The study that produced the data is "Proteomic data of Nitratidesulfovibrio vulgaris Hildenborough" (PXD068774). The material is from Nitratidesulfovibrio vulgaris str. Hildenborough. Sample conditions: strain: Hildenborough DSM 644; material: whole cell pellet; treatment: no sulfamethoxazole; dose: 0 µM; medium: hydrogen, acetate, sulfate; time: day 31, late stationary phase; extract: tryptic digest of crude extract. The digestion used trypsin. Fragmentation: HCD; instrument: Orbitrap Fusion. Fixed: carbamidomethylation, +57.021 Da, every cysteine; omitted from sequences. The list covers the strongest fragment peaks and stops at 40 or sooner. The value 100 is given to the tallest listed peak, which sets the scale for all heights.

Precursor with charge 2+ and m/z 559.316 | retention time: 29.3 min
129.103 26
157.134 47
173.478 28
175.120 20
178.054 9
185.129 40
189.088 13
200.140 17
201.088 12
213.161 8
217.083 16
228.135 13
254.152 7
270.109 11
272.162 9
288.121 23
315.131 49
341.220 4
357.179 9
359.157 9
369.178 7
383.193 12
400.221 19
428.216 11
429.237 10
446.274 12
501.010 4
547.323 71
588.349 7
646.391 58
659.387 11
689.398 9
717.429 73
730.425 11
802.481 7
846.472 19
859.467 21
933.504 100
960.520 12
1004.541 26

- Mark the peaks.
  175.120 y1; 446.274 y4; 547.323 y5; 646.391 y6; 717.429 y7; 846.472 y8; 933.504 y9; 1004.541 y10; 185.129 b2; 272.162 b3; 254.152 b3-H2O; 383.193 b4-H2O; 157.134 a2; 189.088 SE-CO internal; 201.088 EA internal; 217.083 SE internal; 270.109 ASE-H2O internal; 288.121 ASE internal; 359.157 ASEA internal

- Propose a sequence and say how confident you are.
  LASEAVTTAVR (very high, 99%)

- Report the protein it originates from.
  Hydantoinase/oxoprolinase family protein (DVU_2240, Q729V7), residues 371 to 381.

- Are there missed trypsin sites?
  None present.

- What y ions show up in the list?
  y1, y4, y5, y6, y7, y8, y9 and y10.